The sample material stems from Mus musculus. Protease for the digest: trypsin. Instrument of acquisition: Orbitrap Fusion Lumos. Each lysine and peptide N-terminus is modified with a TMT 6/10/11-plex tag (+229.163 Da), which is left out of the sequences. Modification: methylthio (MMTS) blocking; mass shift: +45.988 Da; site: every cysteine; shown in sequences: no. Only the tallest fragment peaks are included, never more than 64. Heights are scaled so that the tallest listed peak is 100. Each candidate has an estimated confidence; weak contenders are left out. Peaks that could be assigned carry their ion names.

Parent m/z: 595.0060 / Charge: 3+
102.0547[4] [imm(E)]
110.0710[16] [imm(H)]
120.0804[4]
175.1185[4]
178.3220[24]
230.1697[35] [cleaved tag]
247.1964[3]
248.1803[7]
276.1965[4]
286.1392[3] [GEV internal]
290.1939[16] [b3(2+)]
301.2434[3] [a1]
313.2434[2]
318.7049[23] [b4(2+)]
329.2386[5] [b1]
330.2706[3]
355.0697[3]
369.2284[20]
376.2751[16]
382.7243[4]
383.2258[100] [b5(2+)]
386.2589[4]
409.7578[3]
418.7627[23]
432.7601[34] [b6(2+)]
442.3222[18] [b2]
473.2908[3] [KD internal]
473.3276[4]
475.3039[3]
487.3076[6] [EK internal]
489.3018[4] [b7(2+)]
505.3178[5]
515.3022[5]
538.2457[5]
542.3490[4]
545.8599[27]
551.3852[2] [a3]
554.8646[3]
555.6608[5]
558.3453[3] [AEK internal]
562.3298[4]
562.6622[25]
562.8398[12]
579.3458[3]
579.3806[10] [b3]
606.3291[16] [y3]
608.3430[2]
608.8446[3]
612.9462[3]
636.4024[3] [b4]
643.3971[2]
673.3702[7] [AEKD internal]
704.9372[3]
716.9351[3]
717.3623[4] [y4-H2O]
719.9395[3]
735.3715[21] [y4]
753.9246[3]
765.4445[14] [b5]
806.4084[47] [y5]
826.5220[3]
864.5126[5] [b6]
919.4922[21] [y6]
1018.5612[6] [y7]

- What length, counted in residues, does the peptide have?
  The peptide has 12 residues.

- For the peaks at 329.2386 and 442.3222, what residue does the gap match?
  Gap 113.0836: leucine or isoleucine (L/I), residue mass 113.0841.

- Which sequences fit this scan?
    VLHGEVIAEKDD - 99%

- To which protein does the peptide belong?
  Very-long-chain (3R)-3-hydroxyacyl-CoA dehydratase 1 (Hacd1, Q9QY80), residues 270 to 281.

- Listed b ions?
  b1, b2, b3, b4, b5, b6 and b7.

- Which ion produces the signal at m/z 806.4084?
  The peak at m/z 806.4084 belongs to y5, i.e. the last 5 residues (AEKDD), charge 1+.

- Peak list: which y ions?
  y3, y4, y5, y6 and y7.